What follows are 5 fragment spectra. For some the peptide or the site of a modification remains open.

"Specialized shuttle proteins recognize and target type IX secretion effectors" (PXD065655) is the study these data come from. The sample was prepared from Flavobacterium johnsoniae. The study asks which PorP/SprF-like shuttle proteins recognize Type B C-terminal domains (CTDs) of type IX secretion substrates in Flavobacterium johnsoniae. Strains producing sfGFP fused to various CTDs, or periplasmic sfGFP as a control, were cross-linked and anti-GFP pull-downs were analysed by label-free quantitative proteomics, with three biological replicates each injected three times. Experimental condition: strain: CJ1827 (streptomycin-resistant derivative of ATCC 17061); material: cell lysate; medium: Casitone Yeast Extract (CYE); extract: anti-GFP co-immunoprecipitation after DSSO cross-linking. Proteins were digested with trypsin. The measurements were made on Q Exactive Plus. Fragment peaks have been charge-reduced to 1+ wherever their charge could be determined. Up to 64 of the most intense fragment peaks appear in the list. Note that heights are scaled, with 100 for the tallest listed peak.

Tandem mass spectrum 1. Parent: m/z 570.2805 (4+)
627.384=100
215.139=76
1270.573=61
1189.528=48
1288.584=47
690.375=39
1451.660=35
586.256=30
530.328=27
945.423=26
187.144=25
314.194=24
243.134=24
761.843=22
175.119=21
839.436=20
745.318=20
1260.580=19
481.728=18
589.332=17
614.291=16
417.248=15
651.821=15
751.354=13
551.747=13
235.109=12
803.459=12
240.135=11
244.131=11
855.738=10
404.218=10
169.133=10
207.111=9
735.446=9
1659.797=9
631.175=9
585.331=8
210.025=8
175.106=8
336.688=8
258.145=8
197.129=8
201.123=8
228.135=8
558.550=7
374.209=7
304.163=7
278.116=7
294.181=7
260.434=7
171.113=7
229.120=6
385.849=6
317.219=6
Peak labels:
  175.12 y(1)+
  304.16 y(2)+
  417.25 y(3)+
  530.33 y(4)+
  627.38 y(5)+
  314.19 y(5)++
  551.75 b(10)++
  1189.53 b(11)+
  1288.58 b(12)+
  1451.66 b(13)+
  761.84 b(14)++
  586.26 b(11)-H2O++
  1270.57 b(12)-H2O+
  201.12 DL-CO internal
  215.14 LE-CO internal
  229.12 DL internal
  235.11 FS internal
  243.13 LE internal
  244.13 GSV internal
Candidate peptides:
* (cam)-GGDLHHHFSGSVYAEPLLER - 25%
* GGDLH(cam)HHFSGSVYAEPLLER - 10%
* GGDLHH(cam)HFSGSVYAEPLLER - 10%
* GGDLHHH(cam)FSGSVYAEPLLER - 10%
Too few site-determining ions to place the modification firmly.
Observed mass: 2277.093 Da

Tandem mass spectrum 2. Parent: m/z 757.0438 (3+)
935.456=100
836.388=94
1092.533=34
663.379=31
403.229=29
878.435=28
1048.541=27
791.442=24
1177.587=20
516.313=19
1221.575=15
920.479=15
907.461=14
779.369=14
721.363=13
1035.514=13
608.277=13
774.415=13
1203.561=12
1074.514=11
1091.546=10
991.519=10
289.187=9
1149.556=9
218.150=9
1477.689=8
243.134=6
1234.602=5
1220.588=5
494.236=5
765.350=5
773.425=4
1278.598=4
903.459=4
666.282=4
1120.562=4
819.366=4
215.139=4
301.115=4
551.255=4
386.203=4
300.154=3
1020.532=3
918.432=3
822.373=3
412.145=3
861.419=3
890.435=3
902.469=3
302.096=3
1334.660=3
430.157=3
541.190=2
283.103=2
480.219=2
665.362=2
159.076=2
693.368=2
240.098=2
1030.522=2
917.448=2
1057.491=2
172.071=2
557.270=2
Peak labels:
  403.23 y(3)+
  516.31 y(4)+
  663.38 y(5)+
  791.44 y(6)+
  920.48 y(7)+
  386.20 y(3)-NH3+
  773.43 y(6)-H2O+
  774.42 y(6)-NH3+
  902.47 y(7)-H2O+
  903.46 y(7)-NH3+
Candidate peptides:
* AFKNQEYSDHKEQFLVER isolated at M+1 - 90%
Mods: none
Theoretical neutral mass: 2267.0971 Da
Bond coverage: 5 of 17
Protein's organism: Flavobacterium johnsoniae
Observed mass: 2268.110 Da (M+1 peak)

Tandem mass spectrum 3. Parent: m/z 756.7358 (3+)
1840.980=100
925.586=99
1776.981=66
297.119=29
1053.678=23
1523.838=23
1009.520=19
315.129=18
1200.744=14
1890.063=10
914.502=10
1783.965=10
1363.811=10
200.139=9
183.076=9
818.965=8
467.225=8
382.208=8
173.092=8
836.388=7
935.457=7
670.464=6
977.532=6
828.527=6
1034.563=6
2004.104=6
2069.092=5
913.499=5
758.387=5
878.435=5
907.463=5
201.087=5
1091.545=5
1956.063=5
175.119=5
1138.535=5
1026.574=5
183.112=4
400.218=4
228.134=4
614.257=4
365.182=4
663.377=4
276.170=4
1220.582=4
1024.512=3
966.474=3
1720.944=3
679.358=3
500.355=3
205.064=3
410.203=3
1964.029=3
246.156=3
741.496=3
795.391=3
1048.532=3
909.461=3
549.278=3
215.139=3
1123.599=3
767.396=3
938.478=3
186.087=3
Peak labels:
  175.12 y(1)+
  500.36 y(4)+
  670.46 y(6)+
  741.50 y(7)+
  828.53 y(8)+
  925.59 y(9)+
  1053.68 y(10)+
  1200.74 y(11)+
  1363.81 y(12)+
  201.09 b(2)+
  315.13 b(3)+
  183.08 b(2)-H2O+
  297.12 b(3)-H2O+
  410.20 b(4)-H2O+
  467.23 b(5)-H2O+
  173.09 a(2)+
Candidate peptides:
* EANIGMLC(pam)YFKPSAGLVILR isolated at M+2 - 90%
Mods: propionamide on C8
Theoretical neutral mass: 2265.2014 Da
Bond coverage: 11 of 19
Observed mass: 2267.186 Da (M+2 peak)

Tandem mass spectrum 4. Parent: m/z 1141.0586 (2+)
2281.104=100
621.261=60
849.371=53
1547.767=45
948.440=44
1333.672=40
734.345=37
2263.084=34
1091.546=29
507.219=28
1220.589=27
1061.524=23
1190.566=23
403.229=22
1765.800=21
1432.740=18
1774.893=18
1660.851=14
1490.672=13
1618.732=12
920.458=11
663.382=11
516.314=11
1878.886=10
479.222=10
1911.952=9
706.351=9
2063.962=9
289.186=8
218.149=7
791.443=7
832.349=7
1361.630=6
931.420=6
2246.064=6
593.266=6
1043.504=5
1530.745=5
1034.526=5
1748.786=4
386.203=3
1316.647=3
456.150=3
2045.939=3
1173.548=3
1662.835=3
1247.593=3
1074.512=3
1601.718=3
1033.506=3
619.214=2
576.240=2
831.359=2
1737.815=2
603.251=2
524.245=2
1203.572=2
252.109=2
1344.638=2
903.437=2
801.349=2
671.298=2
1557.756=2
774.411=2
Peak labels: no ion series assigned
Candidate peptides: unidentified
Observed mass: 2280.103 Da

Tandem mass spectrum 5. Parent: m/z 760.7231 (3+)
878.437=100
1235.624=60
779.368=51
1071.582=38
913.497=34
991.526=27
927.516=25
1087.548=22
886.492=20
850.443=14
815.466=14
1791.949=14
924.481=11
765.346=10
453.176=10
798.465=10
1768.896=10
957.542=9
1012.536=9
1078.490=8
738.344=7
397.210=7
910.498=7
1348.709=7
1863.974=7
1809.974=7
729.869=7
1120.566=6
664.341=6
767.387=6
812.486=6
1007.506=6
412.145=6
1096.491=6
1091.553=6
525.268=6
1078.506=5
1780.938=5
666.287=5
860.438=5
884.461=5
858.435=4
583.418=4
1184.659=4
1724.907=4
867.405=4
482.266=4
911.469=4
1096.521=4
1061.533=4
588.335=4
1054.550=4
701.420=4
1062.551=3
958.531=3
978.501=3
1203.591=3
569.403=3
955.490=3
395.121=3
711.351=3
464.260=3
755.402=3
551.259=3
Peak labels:
  588.34 y(6)+
  701.42 y(7)+
  815.47 y(8)+
  886.49 y(9)+
  957.54 y(10)+
  1071.58 y(11)+
  1184.66 y(12)+
  1809.97 y(18)+
  738.34 b(6)+
  867.41 b(7)+
  1096.49 b(9)+
  1054.55 y(11)-NH3+
  1791.95 y(18)-H2O+
  978.50 y(19)-NH3++
  453.18 b(3)-H2O+
  1078.49 b(9)-H2O+
  397.21 PGIE internal
  525.27 PGIEQ internal
Candidate peptides:
* (cam)-YSYPGIEQTLNAANLEAAVAK - 70%
Observed mass: 2279.147 Da